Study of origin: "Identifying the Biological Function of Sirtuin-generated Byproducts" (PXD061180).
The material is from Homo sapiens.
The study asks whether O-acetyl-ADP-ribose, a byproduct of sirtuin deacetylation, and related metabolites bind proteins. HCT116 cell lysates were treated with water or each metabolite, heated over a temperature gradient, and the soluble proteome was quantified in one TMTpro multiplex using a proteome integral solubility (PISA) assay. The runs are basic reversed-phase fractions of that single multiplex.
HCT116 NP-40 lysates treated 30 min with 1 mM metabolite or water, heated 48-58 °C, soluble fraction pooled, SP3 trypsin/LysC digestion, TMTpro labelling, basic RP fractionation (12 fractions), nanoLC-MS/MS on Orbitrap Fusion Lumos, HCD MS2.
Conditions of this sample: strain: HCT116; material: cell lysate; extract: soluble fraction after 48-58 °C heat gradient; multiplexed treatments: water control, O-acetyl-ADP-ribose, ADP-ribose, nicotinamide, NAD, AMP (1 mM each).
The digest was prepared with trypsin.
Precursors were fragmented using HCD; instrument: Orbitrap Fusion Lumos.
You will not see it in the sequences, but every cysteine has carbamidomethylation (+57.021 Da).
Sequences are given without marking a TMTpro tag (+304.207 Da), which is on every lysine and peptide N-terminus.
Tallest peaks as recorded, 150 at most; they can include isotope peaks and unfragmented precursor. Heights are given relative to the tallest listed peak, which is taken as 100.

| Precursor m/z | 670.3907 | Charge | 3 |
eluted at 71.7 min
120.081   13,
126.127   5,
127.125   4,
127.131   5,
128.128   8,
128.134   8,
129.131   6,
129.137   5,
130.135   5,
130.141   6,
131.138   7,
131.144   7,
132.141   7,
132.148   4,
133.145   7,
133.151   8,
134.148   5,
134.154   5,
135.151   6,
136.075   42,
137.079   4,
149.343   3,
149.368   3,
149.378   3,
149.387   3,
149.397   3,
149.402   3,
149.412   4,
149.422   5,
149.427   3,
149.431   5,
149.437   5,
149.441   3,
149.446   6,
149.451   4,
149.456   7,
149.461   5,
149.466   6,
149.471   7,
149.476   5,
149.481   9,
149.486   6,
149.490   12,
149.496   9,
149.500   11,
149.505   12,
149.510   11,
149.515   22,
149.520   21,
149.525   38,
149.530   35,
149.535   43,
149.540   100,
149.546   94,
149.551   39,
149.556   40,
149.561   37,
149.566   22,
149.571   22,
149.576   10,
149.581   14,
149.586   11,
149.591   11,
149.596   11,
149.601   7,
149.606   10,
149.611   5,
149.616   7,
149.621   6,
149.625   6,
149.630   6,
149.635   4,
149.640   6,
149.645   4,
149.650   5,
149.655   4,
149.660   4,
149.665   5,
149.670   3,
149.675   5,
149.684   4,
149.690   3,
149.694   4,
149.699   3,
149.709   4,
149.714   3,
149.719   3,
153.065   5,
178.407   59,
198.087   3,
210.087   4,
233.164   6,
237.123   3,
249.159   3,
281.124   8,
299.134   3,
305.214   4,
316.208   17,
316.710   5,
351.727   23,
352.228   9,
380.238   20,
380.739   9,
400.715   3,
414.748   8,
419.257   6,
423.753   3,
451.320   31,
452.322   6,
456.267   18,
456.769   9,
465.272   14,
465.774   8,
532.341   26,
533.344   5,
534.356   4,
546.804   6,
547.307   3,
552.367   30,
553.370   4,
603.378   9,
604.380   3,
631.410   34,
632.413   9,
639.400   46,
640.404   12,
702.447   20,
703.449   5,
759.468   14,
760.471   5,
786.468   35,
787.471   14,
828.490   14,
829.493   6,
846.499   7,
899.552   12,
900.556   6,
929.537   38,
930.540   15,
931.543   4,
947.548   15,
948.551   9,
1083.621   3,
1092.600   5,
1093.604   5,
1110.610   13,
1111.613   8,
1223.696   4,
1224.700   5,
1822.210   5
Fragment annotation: 120.081 = immonium F, 126.127 = tag reporter, 127.125 = tag reporter, 127.131 = tag reporter, 128.128 = tag reporter, 128.134 = tag reporter, 129.131 = tag reporter, 129.137 = tag reporter, 130.135 = tag reporter, 130.141 = tag reporter, 131.138 = tag reporter, 131.144 = tag reporter, 132.141 = tag reporter, 132.148 = tag reporter, 133.145 = tag reporter, 133.151 = tag reporter, 134.148 = tag reporter, 134.154 = tag reporter, 135.151 = tag reporter, 136.075 = immonium Y, 137.079 = immonium Y iso1, 305.214 = whole tag, 419.257 = b1, 451.320 = y1, 452.322 = y1 iso1, 532.341 = b2, 533.344 = b2 iso1, 534.356 = y2-18, 552.367 = y2, 553.370 = y2 iso1, 631.410 = b3, 632.413 = b3 iso1, 639.400 = y3, 640.404 = y3 iso1, 702.447 = b4, 703.449 = b4 iso1, 759.468 = b5, 760.471 = b5 iso1, 786.468 = y4, 787.471 = y4 iso1, 828.490 = b6-18, 829.493 = b6-18 iso1, 846.499 = b6, 899.552 = y5, 900.556 = y5 iso1, 929.537 = b7-18, 930.540 = b7-18 iso1, 931.543 = b7-18 iso2, 947.548 = b7, 948.551 = b7 iso1, 1092.600 = b8-18, 1093.604 = b8-18 iso1, 1110.610 = b8, 1111.613 = b8 iso1, 1223.696 = b9, 1224.700 = b9 iso1
Top hit: NIVAGSTYLFSTK, probability 0.99
Calculated mass: 2008.1490 Da; Mass error: +0.6 ppm; Matched intensity: 37%; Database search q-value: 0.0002; Protein: Leucyl-cystinyl aminopeptidase (LNPEP, Q9UIQ6); Species: Homo sapiens; Observed mass: 2008.150 Da; Specificity: one end was not made by the enzyme; Residues the ladder does not order: none